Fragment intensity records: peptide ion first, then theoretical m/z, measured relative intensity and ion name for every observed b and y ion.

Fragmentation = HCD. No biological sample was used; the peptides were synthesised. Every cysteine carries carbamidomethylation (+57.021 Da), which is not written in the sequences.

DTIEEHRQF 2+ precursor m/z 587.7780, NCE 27
166.086 2 y1
217.082 30 b2
294.145 6 y2
330.166 12 b3
358.677 4 y5++
423.199 20 y6++
441.209 7 b7++
450.246 31 y3
459.209 15 b4
479.741 71 y7++
505.239 42 b8++
530.265 50 y8++
587.305 70 y4
716.347 58 y5
725.310 10 b6
845.390 100 y6
881.411 13 b7
958.474 25 y7
1009.470 1 b8

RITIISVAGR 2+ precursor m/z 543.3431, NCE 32
175.119 100 y1
303.178 12 y3
371.240 6 b3
402.246 8 y4
489.278 17 y5
602.362 24 y6
684.440 21 b6
715.446 16 y7
783.509 20 b7
816.494 42 y8
854.546 26 b8
911.567 24 b9
929.578 62 y9

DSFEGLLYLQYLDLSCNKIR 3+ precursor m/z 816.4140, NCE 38
175.119 36 y1
203.066 27 b2
288.203 16 y2
350.135 13 b3
389.205 6 y6++
416.298 9 y3
445.747 6 y7++
536.199 6 b5
559.803 8 y9++
641.335 8 y10++
649.283 3 b6
690.372 23 y5
705.364 9 y11++
761.906 8 y12++
777.404 64 y6
843.438 6 y13++
890.488 95 y7
1005.515 100 y8
1118.599 71 y9
1281.662 95 y10
1409.721 37 y11
1522.805 25 y12
1685.868 8 y13